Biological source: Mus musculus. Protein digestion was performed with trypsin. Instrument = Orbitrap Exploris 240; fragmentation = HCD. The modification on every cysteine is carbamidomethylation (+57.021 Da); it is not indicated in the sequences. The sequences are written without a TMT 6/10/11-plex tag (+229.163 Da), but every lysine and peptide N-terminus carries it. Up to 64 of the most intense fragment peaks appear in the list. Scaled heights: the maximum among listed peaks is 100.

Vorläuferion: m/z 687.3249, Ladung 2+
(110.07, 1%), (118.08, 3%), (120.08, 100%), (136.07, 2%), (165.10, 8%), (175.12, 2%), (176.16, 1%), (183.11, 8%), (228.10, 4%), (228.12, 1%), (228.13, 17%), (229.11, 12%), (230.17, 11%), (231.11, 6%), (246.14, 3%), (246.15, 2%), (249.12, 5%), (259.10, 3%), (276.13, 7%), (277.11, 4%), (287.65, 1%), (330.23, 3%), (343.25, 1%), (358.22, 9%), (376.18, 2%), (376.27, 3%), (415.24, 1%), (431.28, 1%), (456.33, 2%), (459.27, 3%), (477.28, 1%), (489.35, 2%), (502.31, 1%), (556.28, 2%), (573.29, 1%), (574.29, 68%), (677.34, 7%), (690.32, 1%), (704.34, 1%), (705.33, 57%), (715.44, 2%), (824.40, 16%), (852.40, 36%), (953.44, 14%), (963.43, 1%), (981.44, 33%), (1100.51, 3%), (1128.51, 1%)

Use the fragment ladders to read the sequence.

With a charge of 2+, the precursor at m/z 687.3249 amounts to 1372.635 Da as a neutral molecule.

From the N-terminus, the b series, with one proton (1.007) as its origin:
b1 358.22: +357.21 = Q with the terminal +229.16
b2 459.27: +101.05 = T
b3 574.29: +115.02 = D
b4 705.33: +131.04 = M
b5 852.40: +147.07 = F
b6 981.44: +129.04 = E
b7 1128.51: +147.07 = F
Spacing between the final b ion and MH+ minus water: 227.12 = perhaps A + R, or L/I + N, or Q + V (order unknown)

These steps get as far as QTDMFEF[227.12 Da], leaving the gaps open.

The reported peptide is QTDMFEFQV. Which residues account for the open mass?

Gap 227.12 -> QV (227.127)
Whole peptide: calculated 1372.654 Da, measured 1372.635.

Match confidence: 0.99
Fragment assignments: y1 (118.08), y2 (246.14), b1 (358.22), b2 (459.27), b3 (574.29), b4 (705.33), b5 (852.40), b6 (981.44), b7 (1128.51), y2-H2O (228.13), y2-NH3 (229.11), y3-NH3 (376.18), b3-H2O (556.28), b6-H2O (963.43), a1 (330.23), a2 (431.28), a4 (677.34), a5 (824.40), a6 (953.44), a7 (1100.51), FE-CO internal (249.12), FE-H2O internal (259.10), FQ internal (276.13), FE internal (277.11), imm F (120.08), intact tag (230.17)